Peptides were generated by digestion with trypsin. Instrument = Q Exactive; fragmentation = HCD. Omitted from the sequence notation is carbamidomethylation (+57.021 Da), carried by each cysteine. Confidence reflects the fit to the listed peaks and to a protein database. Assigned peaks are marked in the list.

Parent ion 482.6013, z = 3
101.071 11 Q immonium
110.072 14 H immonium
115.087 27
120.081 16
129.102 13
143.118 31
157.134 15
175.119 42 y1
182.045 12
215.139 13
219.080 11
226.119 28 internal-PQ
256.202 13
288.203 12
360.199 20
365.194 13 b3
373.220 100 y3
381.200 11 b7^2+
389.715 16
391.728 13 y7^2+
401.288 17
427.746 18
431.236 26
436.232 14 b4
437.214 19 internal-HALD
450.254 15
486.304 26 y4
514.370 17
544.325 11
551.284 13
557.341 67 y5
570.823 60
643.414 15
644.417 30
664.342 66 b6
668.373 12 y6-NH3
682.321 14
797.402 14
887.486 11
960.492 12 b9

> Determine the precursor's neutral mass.
Neutral mass = 3 × (m/z − 1.00728) = 1444.782 Da.

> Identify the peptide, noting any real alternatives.
NIHALDPQAIPTR [99%]

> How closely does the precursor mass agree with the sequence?
The error is +2.4 ppm relative to the theoretical m/z of 482.6002.

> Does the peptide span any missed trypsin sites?
None were missed.

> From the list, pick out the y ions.
y1, y3, y4, y5 and y7.